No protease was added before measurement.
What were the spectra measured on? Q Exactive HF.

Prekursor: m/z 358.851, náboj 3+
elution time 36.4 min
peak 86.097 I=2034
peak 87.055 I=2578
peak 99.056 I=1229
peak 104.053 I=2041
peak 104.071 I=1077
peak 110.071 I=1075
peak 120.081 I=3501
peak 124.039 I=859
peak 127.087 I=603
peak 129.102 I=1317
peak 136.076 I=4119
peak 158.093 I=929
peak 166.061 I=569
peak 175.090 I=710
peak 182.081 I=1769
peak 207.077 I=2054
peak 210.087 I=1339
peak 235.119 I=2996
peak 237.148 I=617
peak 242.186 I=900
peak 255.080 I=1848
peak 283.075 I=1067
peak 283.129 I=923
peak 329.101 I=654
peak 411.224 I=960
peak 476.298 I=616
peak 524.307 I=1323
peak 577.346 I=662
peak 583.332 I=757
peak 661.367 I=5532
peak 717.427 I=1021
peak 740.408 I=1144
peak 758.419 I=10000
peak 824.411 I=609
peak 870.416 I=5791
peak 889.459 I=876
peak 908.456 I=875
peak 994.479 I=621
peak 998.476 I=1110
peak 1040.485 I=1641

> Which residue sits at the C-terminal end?
Tyrosine [Y].

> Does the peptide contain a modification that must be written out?
No, none to report.

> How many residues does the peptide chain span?
Length: 9 residues.

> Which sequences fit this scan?
NAMPHIKTY
ID confidence: high

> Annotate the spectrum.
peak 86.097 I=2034 immonium L/I
peak 87.055 I=2578 a1
peak 99.056 I=1229 none
peak 104.053 I=2041 immonium M
peak 104.071 I=1077 none
peak 110.071 I=1075 immonium H
peak 120.081 I=3501 none
peak 124.039 I=859 none
peak 127.087 I=603 none
peak 129.102 I=1317 none
peak 136.076 I=4119 immonium Y
peak 158.093 I=929 a2
peak 166.061 I=569 none
peak 175.090 I=710 none
peak 182.081 I=1769 y1
peak 207.077 I=2054 none
peak 210.087 I=1339 none
peak 235.119 I=2996 PH internal
peak 237.148 I=617 none
peak 242.186 I=900 IK internal
peak 255.080 I=1848 none
peak 283.075 I=1067 none
peak 283.129 I=923 y2
peak 329.101 I=654 none
peak 411.224 I=960 y3
peak 476.298 I=616 PHIK internal
peak 524.307 I=1323 y4
peak 577.346 I=662 PHIKT internal
peak 583.332 I=757 none
peak 661.367 I=5532 y5
peak 717.427 I=1021 none
peak 740.408 I=1144 y6-H2O
peak 758.419 I=10000 y6
peak 824.411 I=609 none
peak 870.416 I=5791 none
peak 889.459 I=876 y7
peak 908.456 I=875 none
peak 994.479 I=621 none
peak 998.476 I=1110 none
peak 1040.485 I=1641 none

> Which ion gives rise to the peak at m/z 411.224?
The signal at m/z 411.224 is annotated y3: the last 3 residues (KTY), charge 1+.

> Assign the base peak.
The m/z 758.419 peak is y6, meaning the last 6 residues (PHIKTY), charge 1+.

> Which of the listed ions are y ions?
y1, y2, y3, y4, y5, y6 and y7.